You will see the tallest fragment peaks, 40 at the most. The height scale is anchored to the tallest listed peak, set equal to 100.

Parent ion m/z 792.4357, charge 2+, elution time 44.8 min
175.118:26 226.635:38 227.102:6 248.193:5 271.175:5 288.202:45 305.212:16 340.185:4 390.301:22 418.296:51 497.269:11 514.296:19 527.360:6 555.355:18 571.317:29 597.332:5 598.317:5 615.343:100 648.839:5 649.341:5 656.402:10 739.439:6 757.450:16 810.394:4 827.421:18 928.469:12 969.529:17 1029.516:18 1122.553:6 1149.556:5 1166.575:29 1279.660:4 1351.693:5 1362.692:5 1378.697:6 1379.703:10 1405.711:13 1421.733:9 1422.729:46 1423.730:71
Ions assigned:
175.118 y1
288.202 y2
514.296 y4
615.343 y5
827.421 y7
928.469 y8
1029.516 y9
1166.575 y10
418.296 b1
555.355 b2
656.402 b3
757.450 b4
969.529 b6
648.839 b9^2
271.175 y2-17
497.269 y4-17
597.332 y5-18
598.317 y5-17
810.394 y7-17
1149.556 y10-17
739.439 b4-18
390.301 a1
527.360 a2
227.102 int. PE
340.185 int. PEI
305.212 tag ion
649.341 b9^2 M+1
Proposed sequence: [+304.2071]-IHTTPDTPEIR, high
Mods: a TMTpro tag on the N-terminus
Precursor mass error: -4.5 ppm
Share of listed intensity explained: 66%
Bonds covered: 8 of 10
From protein: Nebulin (Neb, A0A571BF58)
Residues: 5756-5766
Taxon: Mus musculus
Measured neutral mass: 1582.857 Da
Order not fixed by the main ion series: P5-D6, P8-E9

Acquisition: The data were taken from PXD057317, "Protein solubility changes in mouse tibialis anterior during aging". Biological source: Mus musculus. The study examines age-related changes in protein solubility (the insoluble proteome) in mouse tibialis anterior muscle. Soluble and insoluble tissue fractions from mice of different ages were labelled with 18-plex TMT, pooled, and fractionated before LC-MS/MS. Experimental condition: material: tibialis anterior muscle; fraction: 54. Proteolysis was carried out with trypsin. Fragmentation by HCD; spectra measured on Orbitrap Exploris 480.